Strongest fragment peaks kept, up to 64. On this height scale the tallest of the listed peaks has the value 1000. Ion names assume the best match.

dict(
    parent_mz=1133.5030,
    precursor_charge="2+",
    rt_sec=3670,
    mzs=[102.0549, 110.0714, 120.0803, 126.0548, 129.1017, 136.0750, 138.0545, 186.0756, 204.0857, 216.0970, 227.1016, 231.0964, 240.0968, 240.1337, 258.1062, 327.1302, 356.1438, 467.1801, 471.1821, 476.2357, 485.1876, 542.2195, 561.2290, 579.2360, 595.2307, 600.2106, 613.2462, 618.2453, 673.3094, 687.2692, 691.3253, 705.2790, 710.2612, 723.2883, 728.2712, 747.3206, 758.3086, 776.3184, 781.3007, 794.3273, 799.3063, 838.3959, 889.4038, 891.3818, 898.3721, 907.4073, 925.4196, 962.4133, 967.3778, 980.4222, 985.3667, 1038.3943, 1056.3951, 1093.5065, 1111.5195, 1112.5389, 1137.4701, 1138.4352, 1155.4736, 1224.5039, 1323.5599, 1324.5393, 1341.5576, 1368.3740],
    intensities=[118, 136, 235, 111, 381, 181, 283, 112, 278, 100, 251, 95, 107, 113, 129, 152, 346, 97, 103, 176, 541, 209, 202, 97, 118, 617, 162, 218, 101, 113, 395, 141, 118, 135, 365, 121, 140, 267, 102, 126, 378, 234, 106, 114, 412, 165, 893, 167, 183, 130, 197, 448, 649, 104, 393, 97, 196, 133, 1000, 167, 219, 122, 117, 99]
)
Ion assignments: 476.2357 is y5, 691.3253 is y8 +GGT, 838.3959 is y9 +F, 925.4196 is y10 +S, 1111.5195 is y12 +SV, 258.1062 is b2 +EQ, 613.2462 is b5 +PEE, 985.3667 is b8 +EDQ, 1056.3951 is b9 +A, 1155.4736 is b10 +V, 1341.5576 is b12 +SV, 673.3094 is y8-H2O, 907.4073 is y10-H2O, 1093.5065 is y12-H2O, 240.0968 is b2-H2O, 467.1801 is b4-NH3, 595.2307 is b5-H2O, 967.3778 is b8-H2O, 1038.3943 is b9-H2O, 1137.4701 is b10-H2O, 1138.4352 is b10-NH3, 1224.5039 is b11-H2O, 1323.5599 is b12-H2O, 1324.5393 is b12-NH3, 102.0549 is a1, 216.0970 is GGT internal, 227.1016 is PE internal, 231.0964 is TE internal, 356.1438 is PEE internal, 485.1876 is PEEE internal, 600.2106 is PEEED internal, 728.2712 is PEEEDQ internal, 120.0803 is immonium F
Candidate: EQPEEEDQAVSVSFGGTEGSAL
Est. probability: 85%
Chemical formula: C94H144N24O41
Precursor error: -0.3 ppm
Intensity explained: 63%
Backbone bonds with an ion: 9 of 21
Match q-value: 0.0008
Measured neutral mass: 2264.991 Da
Order taken from the database: E1-Q2, P3-E5, E6-Q8, S11-V12, G15-T17, E18-L22

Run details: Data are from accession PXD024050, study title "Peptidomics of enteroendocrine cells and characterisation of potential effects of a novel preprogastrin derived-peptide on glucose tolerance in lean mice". organism=Mus musculus. There was no protease digestion in this experiment. Instrument: Q Exactive.